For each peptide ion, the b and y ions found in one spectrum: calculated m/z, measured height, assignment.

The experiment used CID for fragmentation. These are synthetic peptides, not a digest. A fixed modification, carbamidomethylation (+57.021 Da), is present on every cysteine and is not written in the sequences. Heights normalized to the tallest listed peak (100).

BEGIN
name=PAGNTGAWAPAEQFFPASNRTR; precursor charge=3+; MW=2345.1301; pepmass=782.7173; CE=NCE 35
   peak_mz      I [%]      label
   340.162          4       b(4)
   401.220          3    y(7) 2+
   441.209          1       b(5)
   474.754          1    y(8) 2+
   569.268          2       b(7)
   612.318         12   y(10) 2+
   676.839          2   y(11) 2+
   712.357          2   y(12) 2+
   755.347          4       b(8)
   760.884         62   y(13) 2+
   796.402         54   y(14) 2+
   801.433          2       y(7)
   826.384          3       b(9)
   889.442         94   y(15) 2+
   924.961         31   y(16) 2+
   948.501          1       y(8)
   953.471        100   y(17) 2+
  1003.995         46   y(18) 2+
  1061.017         14   y(19) 2+
  1089.527         76   y(20) 2+
  1095.569          1       y(9)
  1123.517          1      b(12)
  1125.046         25   y(21) 2+
END

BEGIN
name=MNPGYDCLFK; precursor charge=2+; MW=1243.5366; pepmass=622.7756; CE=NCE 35
   peak_mz      I [%]      label
   246.091         12       b(2)
   500.234        100    y(8) 2+
   557.255          4    y(9) 2+
   563.228          2       b(5)
   567.296          3       y(4)
   678.255          1       b(6)
   682.323          5       y(5)
   845.386          3       y(6)
   902.408          3       y(7)
   999.460         63       y(8)
  1098.438          2       b(9)
  1113.503          1       y(9)
END

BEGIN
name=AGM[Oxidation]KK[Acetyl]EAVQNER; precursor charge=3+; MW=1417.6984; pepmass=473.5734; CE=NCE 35
   peak_mz      I [%]      label
   175.119          6       y(1)
   209.606          1    y(3) 2+
   273.635          7    y(4) 2+
   276.101          1       b(3)
   287.655          3    b(5) 2+
   304.162          6       y(2)
   323.169         13    y(5) 2+
   352.176         15    b(6) 2+
   358.688          7    y(6) 2+
   387.694         55    b(7) 2+
   404.196          6       b(4)
   418.204         37       y(3)
   423.209         50    y(7) 2+
   437.229         72    b(8) 2+
   501.258         22    b(9) 2+
   508.262          1    y(8) 2+
   546.263        100       y(4)
   558.279         18   b(10) 2+
   572.309         11    y(9) 2+
   574.302          6       b(5)
   622.801          3   b(11) 2+
   645.331         45       y(5)
   674.338          6   y(11) 2+
   703.344         10       b(6)
   716.369         10       y(6)
   774.381         19       b(7)
   873.450          7       b(8)
END